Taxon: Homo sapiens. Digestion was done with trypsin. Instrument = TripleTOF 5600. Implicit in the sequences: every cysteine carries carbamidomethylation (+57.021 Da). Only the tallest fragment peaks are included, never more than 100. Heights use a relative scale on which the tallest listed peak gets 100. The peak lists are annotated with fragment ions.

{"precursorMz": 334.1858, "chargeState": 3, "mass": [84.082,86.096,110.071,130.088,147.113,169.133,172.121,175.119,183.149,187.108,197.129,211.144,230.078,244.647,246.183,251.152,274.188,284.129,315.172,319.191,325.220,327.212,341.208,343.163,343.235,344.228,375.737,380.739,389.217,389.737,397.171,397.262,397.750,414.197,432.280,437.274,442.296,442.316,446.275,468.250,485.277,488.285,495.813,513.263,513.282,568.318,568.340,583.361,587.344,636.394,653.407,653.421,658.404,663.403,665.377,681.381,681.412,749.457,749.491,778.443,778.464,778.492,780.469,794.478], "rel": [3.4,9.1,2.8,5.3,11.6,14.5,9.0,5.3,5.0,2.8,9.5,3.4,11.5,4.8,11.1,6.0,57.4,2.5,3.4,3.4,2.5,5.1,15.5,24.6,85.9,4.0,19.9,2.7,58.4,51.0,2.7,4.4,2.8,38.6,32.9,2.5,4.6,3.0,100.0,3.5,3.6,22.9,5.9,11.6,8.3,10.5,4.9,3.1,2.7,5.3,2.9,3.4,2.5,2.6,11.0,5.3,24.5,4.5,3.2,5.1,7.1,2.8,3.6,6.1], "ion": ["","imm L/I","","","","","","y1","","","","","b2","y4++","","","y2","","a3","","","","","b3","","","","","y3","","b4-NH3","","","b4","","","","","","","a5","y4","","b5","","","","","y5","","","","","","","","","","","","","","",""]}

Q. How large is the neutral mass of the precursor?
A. Applying (m/z − 1.00728) × 3 yields 999.536 Da.

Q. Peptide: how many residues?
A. 9 residues long.

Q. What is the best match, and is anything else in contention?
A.
- NDLAVVDVR (confidence 99%)

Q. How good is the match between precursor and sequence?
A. Error in ppm: +0.7 (calculated m/z 334.1856).

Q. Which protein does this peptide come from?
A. Nucleolin (NCL, P19338), residues 334 to 342.